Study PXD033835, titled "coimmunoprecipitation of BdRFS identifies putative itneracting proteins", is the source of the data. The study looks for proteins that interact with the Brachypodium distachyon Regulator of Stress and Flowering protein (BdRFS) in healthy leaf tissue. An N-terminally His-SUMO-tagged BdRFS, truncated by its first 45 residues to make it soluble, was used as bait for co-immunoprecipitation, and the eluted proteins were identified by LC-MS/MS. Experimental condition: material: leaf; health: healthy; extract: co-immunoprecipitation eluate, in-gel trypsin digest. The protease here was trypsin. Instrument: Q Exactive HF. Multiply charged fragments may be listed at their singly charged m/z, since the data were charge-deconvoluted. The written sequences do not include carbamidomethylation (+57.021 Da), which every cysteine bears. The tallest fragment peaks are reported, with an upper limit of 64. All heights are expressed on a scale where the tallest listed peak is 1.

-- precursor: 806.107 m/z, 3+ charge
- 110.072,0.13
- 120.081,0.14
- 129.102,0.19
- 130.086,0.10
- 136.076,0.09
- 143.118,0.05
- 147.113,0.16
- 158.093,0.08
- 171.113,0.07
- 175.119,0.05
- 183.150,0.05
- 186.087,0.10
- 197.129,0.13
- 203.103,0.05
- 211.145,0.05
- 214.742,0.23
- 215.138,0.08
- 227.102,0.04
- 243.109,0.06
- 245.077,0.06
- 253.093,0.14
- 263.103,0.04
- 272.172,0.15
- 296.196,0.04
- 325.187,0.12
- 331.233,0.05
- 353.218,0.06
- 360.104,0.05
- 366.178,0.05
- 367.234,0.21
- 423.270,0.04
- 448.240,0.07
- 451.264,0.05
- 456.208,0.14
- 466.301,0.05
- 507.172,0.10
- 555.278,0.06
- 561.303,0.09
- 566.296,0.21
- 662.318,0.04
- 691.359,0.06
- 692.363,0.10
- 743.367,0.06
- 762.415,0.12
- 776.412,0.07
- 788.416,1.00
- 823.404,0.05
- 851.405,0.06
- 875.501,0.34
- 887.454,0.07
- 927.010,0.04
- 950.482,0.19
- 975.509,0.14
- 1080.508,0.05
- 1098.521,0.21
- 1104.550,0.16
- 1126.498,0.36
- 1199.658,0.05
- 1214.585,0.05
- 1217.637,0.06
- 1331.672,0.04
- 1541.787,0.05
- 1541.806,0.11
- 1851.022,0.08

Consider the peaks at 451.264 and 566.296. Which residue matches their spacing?
A residue mass of 115.027, that of aspartate (D), matches the observed gap of 115.032.

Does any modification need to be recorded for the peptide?
No, none.

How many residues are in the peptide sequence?
Residue count: 22.

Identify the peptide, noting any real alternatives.
#1 LSLHDPVLPLNIEAQSKDDAIK: firm, 99%

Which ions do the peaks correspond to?
y1+ at 147.113, y3+ at 331.233, y7+ at 776.412, y9+ at 975.509, y10+ at 1104.550, y11+ at 1217.637, y12+ at 1331.672, y14+ at 1541.806, y17+ at 1851.022, b4+ at 451.264, b5+ at 566.296, b7+ at 762.415, b8+ at 875.501, b11+ at 1199.658, y1-H2O+ at 129.102, y1-NH3+ at 130.086, y8-NH3+ at 887.454, b3-H2O+ at 296.196, a4+ at 423.270, PLN internal at 325.187, LHD internal at 366.178, Imm-H at 110.072

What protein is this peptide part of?
phosphoglucomutase (alpha-D-glucose-1,6-bisphosphate-dependent) (LOC100845876, I1GUT5), residues 565 to 586.

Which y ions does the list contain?
y1, y3, y7, y9, y10, y11, y12, y14 and y17.

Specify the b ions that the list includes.
b4, b5, b7, b8 and b11.